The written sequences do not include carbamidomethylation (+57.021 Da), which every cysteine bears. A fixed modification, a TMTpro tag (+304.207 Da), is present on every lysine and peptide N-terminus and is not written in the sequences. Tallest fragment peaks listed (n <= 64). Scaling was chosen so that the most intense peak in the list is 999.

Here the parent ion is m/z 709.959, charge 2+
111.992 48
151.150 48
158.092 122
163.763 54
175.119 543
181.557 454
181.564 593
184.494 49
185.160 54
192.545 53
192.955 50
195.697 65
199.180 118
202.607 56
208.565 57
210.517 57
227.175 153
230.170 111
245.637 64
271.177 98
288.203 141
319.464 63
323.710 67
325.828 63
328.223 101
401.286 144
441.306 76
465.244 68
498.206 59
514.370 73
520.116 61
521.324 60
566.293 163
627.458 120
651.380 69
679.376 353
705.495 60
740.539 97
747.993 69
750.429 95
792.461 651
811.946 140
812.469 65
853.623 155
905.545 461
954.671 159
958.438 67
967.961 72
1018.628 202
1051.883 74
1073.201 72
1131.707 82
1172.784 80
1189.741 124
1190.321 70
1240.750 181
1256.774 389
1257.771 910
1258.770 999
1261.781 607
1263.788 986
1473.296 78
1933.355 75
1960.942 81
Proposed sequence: CTLLLILLR
Reliability: very strong, 99%
Elemental formula: C59[13C]7H120N14[15N]2O15S
Calculated mass: 1417.9015 Da
Share of listed intensity explained: 33%
Bonds covered: 8 of 8
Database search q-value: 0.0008
Taxon: Homo sapiens
Observed mass: 1417.903 Da
Peak labels: 158.092 is y1-NH3 | 175.119 is y1 | 271.177 is y2-NH3 | 288.203 is y2 | 328.223 is internal TLL | 401.286 is y3 | 441.306 is internal TLLL | 465.244 is b1 | 514.370 is y4 | 566.293 is b2 | 627.458 is y5 | 651.380 is a3 | 679.376 is b3 | 740.539 is y6 | 792.461 is b4 | 853.623 is y7 | 905.545 is b5 | 954.671 is y8 | 1018.628 is b6 | 1131.707 is b7

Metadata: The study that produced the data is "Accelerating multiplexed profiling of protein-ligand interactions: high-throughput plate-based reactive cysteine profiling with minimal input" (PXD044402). Sampled organism(s): Homo sapiens. Sample details: strain: HEK293T; material: cell lysate; extract: DBIA-labelled cysteine peptides, streptavidin enrichment. Digestion enzyme: trypsin. Instrument: Orbitrap Eclipse (fragmentation by HCD).